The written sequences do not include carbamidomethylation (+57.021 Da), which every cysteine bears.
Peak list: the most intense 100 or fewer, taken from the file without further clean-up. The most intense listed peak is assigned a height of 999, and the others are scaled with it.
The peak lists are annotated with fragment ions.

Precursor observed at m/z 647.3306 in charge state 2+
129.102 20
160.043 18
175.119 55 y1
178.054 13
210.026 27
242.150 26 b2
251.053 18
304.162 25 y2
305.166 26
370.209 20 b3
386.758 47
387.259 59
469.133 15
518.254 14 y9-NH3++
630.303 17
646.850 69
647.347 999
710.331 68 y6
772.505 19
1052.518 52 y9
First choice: IQQLTPHDGER [98%]
Chemical formula: C54H88N18O19
Theoretical neutral mass: 1292.6473 Da
Error: -0.5 ppm
Cleavages seen: 5 of 10
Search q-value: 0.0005
Source protein: Sensory/regulatory protein RpfC (PA4112, Q9HWR8)
Protein positions: 133-143
Stretches of unproven order: I1-Q2, L4-T5, P6-G9

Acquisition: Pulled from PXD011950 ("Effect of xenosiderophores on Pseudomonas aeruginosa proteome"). Source organism: Pseudomonas aeruginosa PAO1. Experimental condition: strain: PAO1; material: cell lysate; medium: iron-starvation medium. Enzymatic digestion was performed using trypsin. Which instrument? Q Exactive.